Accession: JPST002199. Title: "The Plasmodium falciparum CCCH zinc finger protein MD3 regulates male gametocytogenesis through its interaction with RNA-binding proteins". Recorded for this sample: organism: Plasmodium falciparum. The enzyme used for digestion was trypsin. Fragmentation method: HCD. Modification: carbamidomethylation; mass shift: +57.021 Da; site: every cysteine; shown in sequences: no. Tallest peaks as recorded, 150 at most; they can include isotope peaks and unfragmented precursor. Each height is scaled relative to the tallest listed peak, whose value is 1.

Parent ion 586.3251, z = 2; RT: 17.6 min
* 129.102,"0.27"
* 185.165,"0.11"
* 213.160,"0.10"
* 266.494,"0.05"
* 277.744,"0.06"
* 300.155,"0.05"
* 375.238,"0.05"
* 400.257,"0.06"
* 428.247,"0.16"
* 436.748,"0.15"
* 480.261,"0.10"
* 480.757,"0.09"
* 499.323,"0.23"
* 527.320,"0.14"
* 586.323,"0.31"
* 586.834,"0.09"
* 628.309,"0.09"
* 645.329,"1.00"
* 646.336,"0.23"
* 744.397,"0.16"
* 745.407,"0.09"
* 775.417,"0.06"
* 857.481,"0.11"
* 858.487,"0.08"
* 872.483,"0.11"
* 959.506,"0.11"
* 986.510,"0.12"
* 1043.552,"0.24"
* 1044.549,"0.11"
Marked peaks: 645.329 (y6), 744.397 (y7), 857.481 (y8), 986.510 (y9), 1043.552 (y10), 428.247 (b4), 527.320 (b5), 628.309 (y6-NH3), 400.257 (a4), 499.323 (a5), 586.323 (parent++), 185.165 (int LV-CO), 213.160 (int LV), 300.155 (int GEL), 646.336 (y6 isotope), 745.407 (y7 isotope), 858.487 (y8 isotope), 1044.549 (y10 isotope)
Putative peptide: KGELVPGTTNR
Probability correct: 99%
Modifications: none
Precursor error: -0.0 ppm
Cleavages seen: 5 of 10
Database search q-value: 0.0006
Neutral mass: 1170.636 Da
Order not shown by the fragments: P6-R11